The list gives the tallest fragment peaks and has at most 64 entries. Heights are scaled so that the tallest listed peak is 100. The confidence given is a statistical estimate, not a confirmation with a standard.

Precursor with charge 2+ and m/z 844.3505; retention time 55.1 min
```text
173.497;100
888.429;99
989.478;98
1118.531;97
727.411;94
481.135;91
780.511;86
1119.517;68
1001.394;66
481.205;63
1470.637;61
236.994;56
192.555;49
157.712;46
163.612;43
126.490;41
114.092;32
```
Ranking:
1. SSC[Carboxymethyl]SFETC[Carboxymethyl]PRPTEK (confidence 0.90)
Modifications: carboxymethylation on C3 and carboxymethylation on C8 | Chemical formula: C68H106N18O28S2 | Calculated mass: 1686.6865 Da | Share of listed intensity explained: 33% | Bonds covered: 4 of 13 | Precursor neutral mass: 1686.686 Da | Order not shown by the fragments: S1-F5, P9-K14
Matched peaks: 727.411 [y6], 888.429 [y7], 989.478 [y8], 1118.531 [y9]

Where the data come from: Sample origin: Homo sapiens. The sample: material: immortalized podocytes, streptavidin pulldown; treatment: BioID bait Cdc42; genotype: wild type. Protease: trypsin. Data were collected on Orbitrap Fusion.